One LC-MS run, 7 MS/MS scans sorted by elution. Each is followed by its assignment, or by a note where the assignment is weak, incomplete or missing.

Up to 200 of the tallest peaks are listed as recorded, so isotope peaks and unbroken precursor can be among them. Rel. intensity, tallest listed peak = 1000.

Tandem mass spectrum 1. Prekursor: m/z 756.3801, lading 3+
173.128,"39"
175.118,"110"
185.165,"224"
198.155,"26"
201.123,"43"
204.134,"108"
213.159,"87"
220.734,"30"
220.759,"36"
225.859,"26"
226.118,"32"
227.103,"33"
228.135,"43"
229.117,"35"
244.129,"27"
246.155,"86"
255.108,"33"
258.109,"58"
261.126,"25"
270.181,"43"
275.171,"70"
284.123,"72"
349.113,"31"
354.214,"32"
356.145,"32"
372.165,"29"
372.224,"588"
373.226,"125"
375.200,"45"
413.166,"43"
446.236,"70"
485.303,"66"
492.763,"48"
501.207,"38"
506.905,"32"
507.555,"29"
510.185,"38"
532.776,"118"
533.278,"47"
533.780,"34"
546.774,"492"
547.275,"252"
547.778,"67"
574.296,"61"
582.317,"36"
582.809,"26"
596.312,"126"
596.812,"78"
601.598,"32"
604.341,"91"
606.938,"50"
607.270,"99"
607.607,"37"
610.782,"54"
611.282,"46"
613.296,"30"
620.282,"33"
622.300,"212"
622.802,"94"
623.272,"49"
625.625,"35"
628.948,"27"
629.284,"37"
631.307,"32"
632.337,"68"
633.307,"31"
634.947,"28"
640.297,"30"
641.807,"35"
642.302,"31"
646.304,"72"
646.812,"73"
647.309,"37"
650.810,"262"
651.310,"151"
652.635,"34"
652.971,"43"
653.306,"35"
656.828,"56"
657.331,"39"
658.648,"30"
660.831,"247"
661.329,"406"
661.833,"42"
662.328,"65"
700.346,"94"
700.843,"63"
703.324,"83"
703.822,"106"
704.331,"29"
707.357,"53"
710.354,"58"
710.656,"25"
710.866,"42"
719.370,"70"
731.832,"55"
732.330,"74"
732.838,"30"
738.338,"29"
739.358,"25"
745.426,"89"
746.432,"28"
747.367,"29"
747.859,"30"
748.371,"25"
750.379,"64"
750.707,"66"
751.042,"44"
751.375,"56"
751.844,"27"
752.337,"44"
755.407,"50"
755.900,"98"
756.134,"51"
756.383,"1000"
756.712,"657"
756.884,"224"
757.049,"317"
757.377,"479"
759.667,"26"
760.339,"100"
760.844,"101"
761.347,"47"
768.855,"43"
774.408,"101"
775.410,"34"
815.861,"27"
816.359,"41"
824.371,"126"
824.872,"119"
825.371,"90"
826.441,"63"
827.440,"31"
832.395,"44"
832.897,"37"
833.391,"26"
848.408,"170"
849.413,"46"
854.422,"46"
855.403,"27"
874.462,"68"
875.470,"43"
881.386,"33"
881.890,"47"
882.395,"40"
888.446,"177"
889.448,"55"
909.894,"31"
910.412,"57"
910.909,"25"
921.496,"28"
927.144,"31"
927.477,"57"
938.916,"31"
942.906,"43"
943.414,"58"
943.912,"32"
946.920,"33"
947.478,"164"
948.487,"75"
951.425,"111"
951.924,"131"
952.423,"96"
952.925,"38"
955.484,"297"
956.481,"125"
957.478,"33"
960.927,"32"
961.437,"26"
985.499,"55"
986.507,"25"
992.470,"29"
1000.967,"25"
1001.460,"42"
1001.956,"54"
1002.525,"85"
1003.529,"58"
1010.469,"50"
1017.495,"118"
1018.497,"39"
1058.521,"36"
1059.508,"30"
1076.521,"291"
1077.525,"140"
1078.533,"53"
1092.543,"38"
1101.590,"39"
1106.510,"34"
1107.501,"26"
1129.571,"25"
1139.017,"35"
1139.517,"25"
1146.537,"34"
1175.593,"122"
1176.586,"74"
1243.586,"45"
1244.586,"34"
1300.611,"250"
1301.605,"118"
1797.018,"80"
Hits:
* LQRDLEAEHVEVEDTTLNR 99%
Modified residues: none
Monoisotopic mass: 2266.1190 Da
Bonds covered: 9 of 18
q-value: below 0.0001
Species: Homo sapiens
Neutral mass: 2266.118 Da
Order not shown by the fragments: L1-A7, T15-N18
Assignments:
- y1, 175.118
- b9++, 546.774
- b9++ 13C, 547.275
- b9++ 13C2, 547.778
- b10++, 596.312
- b10++ 13C, 596.812
- y5, 604.341
- y11++, 656.828
- y11++ 13C, 657.331
- b11++, 660.831
- y6, 719.370
- y13-H2O++, 747.859
- precursor-H2O+++, 750.379
- precursor-H2O+++ 13C, 750.707
- precursor-H2O+++ 13C2, 751.042
- precursor-H2O+++ 13C3, 751.375
- precursor+++, 756.383
- precursor+++ 13C, 756.712
- precursor+++ 13C2, 757.049
- precursor+++ 13C3, 757.377
- b7, 826.441
- b7 13C, 827.440
- b14++, 832.395
- b14++ 13C, 832.897
- y7, 848.408
- y7 13C, 849.413
- y8, 947.478
- y8 13C, 948.487
- b8, 955.484
- b8 13C, 956.481
- b8 13C2, 957.478
- y9, 1076.521
- y9 13C, 1077.525
- y9 13C2, 1078.533
- b9, 1092.543
- y10, 1175.593
Apparently also in the isolation window: GRGGPPGQFHDNANGGQNGTVQEIM[Oxidation]IPAGK (4+), giving y2 204.134, y3 275.171, y4 372.224, b8 707.357, y7 745.426, b9 854.422, y9 1002.525, y10 1101.590, b11 1106.510

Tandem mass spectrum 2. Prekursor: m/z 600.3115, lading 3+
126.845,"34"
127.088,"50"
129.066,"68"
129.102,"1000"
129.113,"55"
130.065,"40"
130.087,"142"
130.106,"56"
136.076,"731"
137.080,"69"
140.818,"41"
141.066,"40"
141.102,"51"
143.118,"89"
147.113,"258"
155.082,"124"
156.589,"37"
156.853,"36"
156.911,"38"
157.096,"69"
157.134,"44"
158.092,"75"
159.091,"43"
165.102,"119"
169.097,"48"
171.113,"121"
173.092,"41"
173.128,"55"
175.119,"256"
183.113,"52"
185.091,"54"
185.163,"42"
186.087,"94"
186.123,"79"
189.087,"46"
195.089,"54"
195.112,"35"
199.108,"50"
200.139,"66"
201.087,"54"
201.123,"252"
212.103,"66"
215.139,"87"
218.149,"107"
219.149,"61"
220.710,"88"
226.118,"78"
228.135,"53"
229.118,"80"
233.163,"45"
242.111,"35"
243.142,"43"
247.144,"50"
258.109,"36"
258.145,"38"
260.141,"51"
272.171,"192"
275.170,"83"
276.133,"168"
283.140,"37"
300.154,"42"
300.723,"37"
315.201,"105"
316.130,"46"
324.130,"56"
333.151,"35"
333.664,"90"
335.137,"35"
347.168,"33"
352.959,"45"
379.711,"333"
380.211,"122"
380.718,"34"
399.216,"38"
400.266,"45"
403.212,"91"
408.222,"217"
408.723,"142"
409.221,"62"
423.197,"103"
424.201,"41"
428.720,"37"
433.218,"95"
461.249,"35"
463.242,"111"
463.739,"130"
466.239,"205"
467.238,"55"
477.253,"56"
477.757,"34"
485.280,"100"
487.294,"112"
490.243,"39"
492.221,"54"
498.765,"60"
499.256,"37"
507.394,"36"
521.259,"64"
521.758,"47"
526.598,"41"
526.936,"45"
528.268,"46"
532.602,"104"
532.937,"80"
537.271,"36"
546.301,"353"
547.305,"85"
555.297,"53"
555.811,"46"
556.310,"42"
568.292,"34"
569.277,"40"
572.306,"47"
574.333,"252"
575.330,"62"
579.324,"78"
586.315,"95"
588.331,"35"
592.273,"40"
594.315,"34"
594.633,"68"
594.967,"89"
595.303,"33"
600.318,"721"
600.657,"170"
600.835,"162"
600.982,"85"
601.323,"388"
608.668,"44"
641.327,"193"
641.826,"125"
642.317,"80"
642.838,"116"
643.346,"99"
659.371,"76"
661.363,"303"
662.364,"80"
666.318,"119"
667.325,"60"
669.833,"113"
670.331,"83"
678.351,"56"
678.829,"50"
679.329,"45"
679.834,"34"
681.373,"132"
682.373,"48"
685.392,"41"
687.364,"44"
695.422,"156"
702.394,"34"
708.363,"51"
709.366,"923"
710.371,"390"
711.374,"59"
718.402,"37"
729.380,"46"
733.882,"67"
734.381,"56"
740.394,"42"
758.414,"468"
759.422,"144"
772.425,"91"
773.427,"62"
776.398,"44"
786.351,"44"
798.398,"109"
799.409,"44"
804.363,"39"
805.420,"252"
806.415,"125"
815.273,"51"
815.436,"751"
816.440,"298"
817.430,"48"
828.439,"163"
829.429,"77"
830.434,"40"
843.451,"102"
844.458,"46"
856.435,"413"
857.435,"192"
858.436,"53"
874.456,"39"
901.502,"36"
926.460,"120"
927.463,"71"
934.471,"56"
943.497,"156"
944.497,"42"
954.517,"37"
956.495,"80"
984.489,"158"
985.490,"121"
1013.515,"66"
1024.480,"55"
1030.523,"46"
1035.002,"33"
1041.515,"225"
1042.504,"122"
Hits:
* SNLISGSVMYIEEKTK 30%
Neutral mass: 1797.913 Da
Assignments:
- y1-H2O, 129.102
- y1-NH3, 130.087
- imm(Y), 136.076
- imm(Y) 13C, 137.080
- y1, 147.113
- internal-ISG, 258.145
- y4-H2O, 487.294
- y8++, 521.259
- y8++ 13C, 521.758
- b6, 572.306
- precursor-H2O+++, 594.315
- precursor-NH3+++, 594.633
- precursor-NH3+++ 13C, 594.967
- precursor-NH3+++ 13C2, 595.303
- b7-H2O, 641.327
- b7-NH3, 642.317
- y11++, 642.838
- y13-H2O++, 733.882
- y13-H2O++ 13C, 734.381
- b8-H2O, 740.394
- b8, 758.414
- b8 13C, 759.422
- b14++, 776.398
- y15++, 856.435
- y8, 1041.515

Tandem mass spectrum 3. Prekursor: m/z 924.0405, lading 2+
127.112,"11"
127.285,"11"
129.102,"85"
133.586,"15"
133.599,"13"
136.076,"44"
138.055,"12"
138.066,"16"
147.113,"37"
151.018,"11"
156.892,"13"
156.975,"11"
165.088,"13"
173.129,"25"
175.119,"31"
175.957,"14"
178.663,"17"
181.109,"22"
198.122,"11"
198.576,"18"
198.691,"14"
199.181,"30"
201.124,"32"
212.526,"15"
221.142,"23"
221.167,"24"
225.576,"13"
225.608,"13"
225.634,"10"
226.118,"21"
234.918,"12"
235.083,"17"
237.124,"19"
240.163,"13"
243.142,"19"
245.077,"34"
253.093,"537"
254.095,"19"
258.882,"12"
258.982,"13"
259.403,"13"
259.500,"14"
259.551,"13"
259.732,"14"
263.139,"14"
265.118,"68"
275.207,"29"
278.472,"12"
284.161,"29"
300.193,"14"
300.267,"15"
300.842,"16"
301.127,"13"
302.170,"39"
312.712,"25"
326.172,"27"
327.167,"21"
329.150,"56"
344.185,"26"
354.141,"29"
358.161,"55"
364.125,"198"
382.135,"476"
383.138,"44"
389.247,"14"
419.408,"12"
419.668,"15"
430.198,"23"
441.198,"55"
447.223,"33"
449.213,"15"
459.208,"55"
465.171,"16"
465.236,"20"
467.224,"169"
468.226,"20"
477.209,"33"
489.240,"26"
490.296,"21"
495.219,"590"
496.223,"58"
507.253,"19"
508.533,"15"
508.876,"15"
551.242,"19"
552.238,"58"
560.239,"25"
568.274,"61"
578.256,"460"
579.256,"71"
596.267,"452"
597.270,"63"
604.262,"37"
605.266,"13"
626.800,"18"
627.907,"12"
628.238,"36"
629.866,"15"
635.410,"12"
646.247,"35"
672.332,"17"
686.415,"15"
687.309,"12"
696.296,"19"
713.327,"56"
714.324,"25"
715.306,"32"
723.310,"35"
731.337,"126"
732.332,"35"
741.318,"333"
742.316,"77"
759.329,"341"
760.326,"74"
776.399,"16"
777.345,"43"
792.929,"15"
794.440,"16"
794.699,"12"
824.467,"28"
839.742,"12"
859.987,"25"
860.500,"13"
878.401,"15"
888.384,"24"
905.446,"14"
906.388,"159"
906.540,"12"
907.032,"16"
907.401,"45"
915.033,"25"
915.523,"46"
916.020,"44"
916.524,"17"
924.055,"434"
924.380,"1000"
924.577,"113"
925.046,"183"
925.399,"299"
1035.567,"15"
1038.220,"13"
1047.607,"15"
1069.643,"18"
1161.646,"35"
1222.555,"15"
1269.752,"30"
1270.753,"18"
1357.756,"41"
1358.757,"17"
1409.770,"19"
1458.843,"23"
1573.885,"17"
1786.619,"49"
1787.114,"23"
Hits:
* SLTYLSILRNPVTNKK 90%
Modified residues: none
Monoisotopic mass: 1846.0676 Da
Bonds covered: 12 of 15
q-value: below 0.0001
Species: Homo sapiens
Neutral mass: 1846.066 Da
Order not shown by the fragments: S1-L2, S6-I7, L8-R9
Assignments:
- y1-H2O, 129.102
- imm(Y), 136.076
- y1, 147.113
- a2, 173.129
- b2, 201.124
- y2, 275.207
- b3-H2O, 284.161
- b3, 302.170
- y3, 389.247
- b4-H2O, 447.223
- b4, 465.236
- y4, 490.296
- b11++, 629.866
- y6, 686.415
- precursor-H2O++, 915.033
- precursor-NH3++, 915.523
- precursor-NH3++ 13C, 916.020
- precursor-NH3++ 13C2, 916.524
- b9, 1047.607
- y9, 1069.643
- b10, 1161.646
- y11, 1269.752
- y11 13C, 1270.753
- b12, 1357.756
- b12 13C, 1358.757
- b13, 1458.843

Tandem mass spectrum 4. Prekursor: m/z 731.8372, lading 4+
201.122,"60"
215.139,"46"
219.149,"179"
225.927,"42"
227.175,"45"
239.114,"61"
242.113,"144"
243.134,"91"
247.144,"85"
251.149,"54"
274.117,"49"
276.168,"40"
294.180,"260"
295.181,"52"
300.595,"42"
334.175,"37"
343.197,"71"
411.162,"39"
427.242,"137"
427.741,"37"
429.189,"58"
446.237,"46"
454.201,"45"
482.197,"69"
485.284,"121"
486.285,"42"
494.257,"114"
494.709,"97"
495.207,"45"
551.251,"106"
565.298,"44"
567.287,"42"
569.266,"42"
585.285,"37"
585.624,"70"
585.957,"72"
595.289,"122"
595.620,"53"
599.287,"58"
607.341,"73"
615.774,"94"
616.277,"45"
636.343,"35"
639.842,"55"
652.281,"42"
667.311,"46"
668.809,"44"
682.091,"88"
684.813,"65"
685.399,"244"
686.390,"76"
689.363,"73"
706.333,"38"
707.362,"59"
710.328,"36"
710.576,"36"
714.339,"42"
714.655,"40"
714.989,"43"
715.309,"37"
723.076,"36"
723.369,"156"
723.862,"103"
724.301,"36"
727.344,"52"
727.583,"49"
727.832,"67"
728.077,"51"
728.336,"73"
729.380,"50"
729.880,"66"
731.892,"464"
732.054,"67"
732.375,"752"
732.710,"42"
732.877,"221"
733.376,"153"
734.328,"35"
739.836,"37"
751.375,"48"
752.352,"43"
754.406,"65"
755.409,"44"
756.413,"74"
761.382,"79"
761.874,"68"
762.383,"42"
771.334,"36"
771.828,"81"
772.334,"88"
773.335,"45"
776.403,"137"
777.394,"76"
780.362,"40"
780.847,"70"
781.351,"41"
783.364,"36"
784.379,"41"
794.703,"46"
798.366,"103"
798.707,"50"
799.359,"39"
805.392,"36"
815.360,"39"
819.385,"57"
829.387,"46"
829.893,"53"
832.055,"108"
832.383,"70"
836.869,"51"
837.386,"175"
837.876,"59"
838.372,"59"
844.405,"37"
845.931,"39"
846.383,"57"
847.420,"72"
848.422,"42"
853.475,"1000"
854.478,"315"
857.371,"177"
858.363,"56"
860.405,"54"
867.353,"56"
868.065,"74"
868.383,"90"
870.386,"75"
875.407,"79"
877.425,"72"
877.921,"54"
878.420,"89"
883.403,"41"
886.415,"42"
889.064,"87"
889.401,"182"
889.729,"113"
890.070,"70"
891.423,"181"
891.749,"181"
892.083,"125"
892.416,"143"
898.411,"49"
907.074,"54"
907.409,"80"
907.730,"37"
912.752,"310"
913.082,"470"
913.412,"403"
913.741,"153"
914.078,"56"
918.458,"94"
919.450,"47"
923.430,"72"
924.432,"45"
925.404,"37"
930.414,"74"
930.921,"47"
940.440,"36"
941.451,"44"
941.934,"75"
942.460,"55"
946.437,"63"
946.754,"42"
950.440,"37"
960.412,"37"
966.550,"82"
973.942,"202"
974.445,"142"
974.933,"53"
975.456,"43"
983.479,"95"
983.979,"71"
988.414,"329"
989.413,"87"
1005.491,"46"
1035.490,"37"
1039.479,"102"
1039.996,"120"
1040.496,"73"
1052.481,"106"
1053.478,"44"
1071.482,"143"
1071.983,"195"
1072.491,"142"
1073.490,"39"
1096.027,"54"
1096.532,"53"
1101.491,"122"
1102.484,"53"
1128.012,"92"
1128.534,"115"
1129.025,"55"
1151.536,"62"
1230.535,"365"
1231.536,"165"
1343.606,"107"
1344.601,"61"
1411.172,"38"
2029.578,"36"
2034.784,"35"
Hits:
* STAGDTHLGGEDFDNRM[Oxidation]VNHFIAEFK 90%
Modified residues: oxidation on M17
Monoisotopic mass: 2923.3195 Da
Bonds covered: 13 of 25
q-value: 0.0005
Species: Homo sapiens
Neutral mass: 2923.320 Da
Order not shown by the fragments: G4-H7, G9-D12, F13-D14, N15-V18, A23-E24, F25-K26
Assignments:
- b3-H2O, 242.113
- y2-H2O, 276.168
- y2, 294.180
- y2 13C, 295.181
- y7++, 446.237
- y4, 494.257
- y14+++, 595.289
- y14+++ 13C, 595.620
- y5, 607.341
- y24++++, 684.813
- y18+++, 714.655
- y18+++ 13C, 714.989
- b20+++, 724.301
- precursor-NH3++++, 727.583
- precursor-NH3++++ 13C, 727.832
- precursor-NH3++++ 13C2, 728.077
- y12-CH4SO++, 729.380
- y12-CH4SO++ 13C, 729.880
- y19+++, 752.352
- y6, 754.406
- y6 13C, 755.409
- y12++, 761.382
- b8, 783.364
- y23+++, 889.064
- y23+++ 13C, 889.401
- y23+++ 13C2, 889.729
- y23+++ 13C3, 890.070
- y24+++, 912.752
- y24+++ 13C, 913.082
- y24+++ 13C2, 913.412
- y24+++ 13C3, 913.741
- y25+++, 946.437
- b18++, 960.412
- y18-CH4SO++, 1039.479
- y18++, 1071.482
- y18++ 13C, 1071.983
- y18++ 13C2, 1072.491
- y19-CH4SO++, 1096.027
- y19-CH4SO++ 13C, 1096.532
- y19++, 1128.012
Apparently also in the isolation window: ARQQDEEMLELPAPAEVAAK (3+), giving b5 599.287, y9 853.475, b7 857.371, y10 966.550, b8 988.414, b9 1101.491, b10 1230.535

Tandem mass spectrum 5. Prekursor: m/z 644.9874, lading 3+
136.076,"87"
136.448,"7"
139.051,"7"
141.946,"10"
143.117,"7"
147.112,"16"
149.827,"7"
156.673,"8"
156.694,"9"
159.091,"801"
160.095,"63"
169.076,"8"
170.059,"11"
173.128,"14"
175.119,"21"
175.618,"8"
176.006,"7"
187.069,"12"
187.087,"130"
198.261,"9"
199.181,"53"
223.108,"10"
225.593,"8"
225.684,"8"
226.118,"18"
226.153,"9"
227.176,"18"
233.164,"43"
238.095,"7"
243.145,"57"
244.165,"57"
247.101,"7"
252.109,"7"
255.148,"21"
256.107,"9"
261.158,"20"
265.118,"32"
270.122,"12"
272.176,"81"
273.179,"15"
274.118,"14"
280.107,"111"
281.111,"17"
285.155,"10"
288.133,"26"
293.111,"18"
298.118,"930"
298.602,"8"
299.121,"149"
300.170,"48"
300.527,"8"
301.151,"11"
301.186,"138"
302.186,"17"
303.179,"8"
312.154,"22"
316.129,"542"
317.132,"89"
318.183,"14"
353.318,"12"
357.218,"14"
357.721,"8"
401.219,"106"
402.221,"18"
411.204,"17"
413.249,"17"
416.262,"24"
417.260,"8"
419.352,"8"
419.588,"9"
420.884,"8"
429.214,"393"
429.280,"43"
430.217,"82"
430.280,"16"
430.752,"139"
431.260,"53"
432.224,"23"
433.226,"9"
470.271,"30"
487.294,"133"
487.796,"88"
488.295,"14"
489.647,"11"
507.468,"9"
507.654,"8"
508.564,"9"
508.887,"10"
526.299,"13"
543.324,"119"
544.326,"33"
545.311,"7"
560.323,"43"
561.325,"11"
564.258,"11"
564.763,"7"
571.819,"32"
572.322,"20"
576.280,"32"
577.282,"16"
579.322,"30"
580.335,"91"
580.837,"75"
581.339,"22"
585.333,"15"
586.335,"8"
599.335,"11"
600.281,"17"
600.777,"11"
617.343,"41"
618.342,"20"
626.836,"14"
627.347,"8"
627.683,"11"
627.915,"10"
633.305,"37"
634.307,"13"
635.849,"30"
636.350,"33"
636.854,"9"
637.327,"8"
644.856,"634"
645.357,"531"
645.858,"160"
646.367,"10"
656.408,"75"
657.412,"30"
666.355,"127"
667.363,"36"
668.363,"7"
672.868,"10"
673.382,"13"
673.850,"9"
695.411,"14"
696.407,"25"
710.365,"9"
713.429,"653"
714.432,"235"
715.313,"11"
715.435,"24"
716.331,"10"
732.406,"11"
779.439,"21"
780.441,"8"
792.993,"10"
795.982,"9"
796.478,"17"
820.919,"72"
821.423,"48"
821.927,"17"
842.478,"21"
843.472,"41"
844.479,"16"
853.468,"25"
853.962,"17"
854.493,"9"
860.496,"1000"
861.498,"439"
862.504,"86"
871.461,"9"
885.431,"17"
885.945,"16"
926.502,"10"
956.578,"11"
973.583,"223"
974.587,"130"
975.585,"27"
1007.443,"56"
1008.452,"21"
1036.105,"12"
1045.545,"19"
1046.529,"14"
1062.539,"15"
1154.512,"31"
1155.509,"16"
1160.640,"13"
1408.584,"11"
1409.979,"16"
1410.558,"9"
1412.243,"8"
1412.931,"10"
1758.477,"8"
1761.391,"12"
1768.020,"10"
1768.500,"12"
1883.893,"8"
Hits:
* YEGGRELSDFISYLQR 90%
Modified residues: none
Monoisotopic mass: 1931.9377 Da
Bonds covered: 9 of 15
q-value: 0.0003
Species: Homo sapiens
Neutral mass: 1931.940 Da
Order not shown by the fragments: G3-D9
Assignments:
- imm(Y), 136.076
- y1, 175.119
- a2, 265.118
- b2, 293.111
- y2, 303.179
- y3, 416.262
- y4, 579.322
- y5, 666.355
- y5 13C, 667.363
- y5 13C2, 668.363
- y6, 779.439
- y6 13C, 780.441
- y14++, 820.919
- y14++ 13C, 821.423
- y14++ 13C2, 821.927
- y15++, 885.431
- y7, 926.502
- b9, 1007.443
- b9 13C, 1008.452
- b10, 1154.512
- b10 13C, 1155.509

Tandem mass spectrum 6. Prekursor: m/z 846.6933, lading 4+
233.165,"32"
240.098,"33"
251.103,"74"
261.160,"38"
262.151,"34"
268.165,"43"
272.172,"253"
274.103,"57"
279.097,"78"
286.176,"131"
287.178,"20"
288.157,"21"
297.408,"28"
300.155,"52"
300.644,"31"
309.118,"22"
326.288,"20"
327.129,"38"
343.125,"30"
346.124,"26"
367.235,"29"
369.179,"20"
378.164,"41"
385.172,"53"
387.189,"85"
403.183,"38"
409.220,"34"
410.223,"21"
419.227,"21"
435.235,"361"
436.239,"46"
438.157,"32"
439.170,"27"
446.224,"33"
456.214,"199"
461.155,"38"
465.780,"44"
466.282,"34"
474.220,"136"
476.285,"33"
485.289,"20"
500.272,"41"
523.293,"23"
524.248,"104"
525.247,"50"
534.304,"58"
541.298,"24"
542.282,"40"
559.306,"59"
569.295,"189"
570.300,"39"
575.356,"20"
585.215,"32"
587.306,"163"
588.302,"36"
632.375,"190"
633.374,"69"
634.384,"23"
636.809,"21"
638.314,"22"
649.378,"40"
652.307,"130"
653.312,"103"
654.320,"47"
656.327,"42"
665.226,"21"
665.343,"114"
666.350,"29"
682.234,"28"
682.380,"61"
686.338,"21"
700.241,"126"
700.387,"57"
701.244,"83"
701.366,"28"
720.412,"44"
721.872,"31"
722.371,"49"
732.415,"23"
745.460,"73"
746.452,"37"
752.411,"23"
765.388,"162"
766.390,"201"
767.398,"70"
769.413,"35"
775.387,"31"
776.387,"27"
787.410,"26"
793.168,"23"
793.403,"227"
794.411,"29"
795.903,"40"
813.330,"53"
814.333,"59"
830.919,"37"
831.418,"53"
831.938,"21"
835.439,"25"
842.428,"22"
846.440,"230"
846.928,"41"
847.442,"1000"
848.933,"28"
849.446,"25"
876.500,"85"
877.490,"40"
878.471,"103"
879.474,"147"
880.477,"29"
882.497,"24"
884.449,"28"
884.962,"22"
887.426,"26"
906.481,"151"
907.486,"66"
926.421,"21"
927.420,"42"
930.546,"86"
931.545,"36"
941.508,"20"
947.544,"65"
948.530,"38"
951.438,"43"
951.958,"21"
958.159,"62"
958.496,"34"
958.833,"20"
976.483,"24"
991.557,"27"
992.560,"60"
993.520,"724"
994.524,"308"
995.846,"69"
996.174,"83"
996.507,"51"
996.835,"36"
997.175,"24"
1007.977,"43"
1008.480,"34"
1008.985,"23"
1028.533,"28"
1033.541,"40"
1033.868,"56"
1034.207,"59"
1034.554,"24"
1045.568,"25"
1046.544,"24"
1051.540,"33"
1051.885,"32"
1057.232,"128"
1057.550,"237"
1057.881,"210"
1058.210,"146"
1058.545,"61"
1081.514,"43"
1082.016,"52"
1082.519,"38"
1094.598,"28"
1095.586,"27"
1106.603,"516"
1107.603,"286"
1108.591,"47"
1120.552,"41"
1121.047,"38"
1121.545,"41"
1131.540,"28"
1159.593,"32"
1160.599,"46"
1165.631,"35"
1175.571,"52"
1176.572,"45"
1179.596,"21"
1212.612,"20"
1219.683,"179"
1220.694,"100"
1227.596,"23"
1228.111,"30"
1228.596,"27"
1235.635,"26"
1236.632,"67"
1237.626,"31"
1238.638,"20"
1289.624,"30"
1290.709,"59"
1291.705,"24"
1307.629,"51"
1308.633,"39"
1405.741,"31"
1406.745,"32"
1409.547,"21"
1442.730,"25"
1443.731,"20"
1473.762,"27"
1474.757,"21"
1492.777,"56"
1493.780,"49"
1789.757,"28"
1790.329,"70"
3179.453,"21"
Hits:
* TIALNGVEDVRTVLEHYALEDDPLAAFKQR 90%
Modified residues: none
Monoisotopic mass: 3382.7521 Da
Bonds covered: 12 of 29
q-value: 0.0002
Species: Homo sapiens
Neutral mass: 3382.744 Da
Order not shown by the fragments: T1-I2, N5-R11, T12-L14, E15-Y17, A18-L19, P23-L24, A26-R30
Assignments:
- b3-H2O, 268.165
- b3, 286.176
- b3 13C, 287.178
- y8++, 465.780
- y8++ 13C, 466.282
- y9++, 523.293
- y11-NH3++, 636.809
- y5, 649.378
- y6, 720.412
- b14-H2O++, 732.415
- y28++++, 793.168
- precursor-NH3++++, 842.428
- y8, 930.546
- y8 13C, 931.545
- y16++, 951.958
- y26+++, 995.846
- y26+++ 13C, 996.174
- y26+++ 13C2, 996.507
- y26+++ 13C3, 996.835
- y9-NH3, 1028.533
- y27+++, 1033.541
- y27+++ 13C, 1033.868
- y27+++ 13C2, 1034.207
- y9, 1045.568
- y28+++, 1057.232
- y19++, 1108.591
- y10, 1160.599
- b22++, 1227.596
- y11, 1289.624
- y13, 1473.762
- y13 13C, 1474.757
Apparently also in the isolation window: SLSDALISLQMVYPR (2+), giving y2 272.172, b3 288.157, b4 403.183, y3 435.235, b5 474.220, y4 534.304, b6 587.306, y5 665.343, b7 700.387, y6 793.403, y7 906.481, y8 993.520, y9 1106.603, y10 1219.683, y13 1492.777

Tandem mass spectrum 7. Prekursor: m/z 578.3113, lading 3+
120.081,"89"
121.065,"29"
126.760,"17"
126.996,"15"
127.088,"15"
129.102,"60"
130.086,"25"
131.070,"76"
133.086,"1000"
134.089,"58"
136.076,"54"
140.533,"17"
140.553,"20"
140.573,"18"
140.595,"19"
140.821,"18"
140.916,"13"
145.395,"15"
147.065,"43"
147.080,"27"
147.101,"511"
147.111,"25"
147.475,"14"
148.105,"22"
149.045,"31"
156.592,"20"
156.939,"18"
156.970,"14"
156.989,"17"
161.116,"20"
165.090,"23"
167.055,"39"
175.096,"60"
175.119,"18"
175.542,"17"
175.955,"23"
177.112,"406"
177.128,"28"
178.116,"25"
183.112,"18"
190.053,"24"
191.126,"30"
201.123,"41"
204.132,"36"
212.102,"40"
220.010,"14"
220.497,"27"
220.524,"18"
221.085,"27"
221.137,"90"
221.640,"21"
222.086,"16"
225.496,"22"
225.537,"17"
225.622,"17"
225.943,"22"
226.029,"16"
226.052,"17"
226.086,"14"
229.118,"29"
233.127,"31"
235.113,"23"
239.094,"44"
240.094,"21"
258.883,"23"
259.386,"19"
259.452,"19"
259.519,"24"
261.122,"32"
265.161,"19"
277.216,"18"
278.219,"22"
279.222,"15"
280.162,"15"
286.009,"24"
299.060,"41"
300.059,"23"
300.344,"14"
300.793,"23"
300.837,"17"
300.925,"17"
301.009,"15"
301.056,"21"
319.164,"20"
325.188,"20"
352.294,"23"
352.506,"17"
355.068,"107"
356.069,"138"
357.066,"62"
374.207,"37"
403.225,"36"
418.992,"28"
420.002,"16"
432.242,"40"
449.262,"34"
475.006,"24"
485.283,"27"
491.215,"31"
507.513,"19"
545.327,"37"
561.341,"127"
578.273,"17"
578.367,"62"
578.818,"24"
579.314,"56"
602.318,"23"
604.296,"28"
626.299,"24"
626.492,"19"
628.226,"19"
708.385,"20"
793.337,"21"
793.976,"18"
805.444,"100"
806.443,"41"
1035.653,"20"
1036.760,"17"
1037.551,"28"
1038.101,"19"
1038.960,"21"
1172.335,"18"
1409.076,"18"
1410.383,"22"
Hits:
* LDLDFPNLPYLLDGK 90%
Modified residues: none
Monoisotopic mass: 1731.9083 Da
Bonds covered: 9 of 14
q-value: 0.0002
Species: Homo sapiens
Neutral mass: 1731.912 Da
Order not shown by the fragments: L1-D2, L3-F5, P6-L8
Assignments:
- imm(F), 120.081
- y1-H2O, 129.102
- y1-NH3, 130.086
- imm(Y), 136.076
- y1, 147.111
- a2, 201.123
- y2, 204.132
- b2, 229.118
- y3, 319.164
- y7++, 403.225
- y4, 432.242
- y5, 545.327
- b5, 604.296
- y6, 708.385
- y7, 805.444
- y7 13C, 806.443

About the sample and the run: The sample derives from Homo sapiens. The proteins had been digested by trypsin. Peptides were fragmented with HCD and the spectra were recorded on Q Exactive HF-X.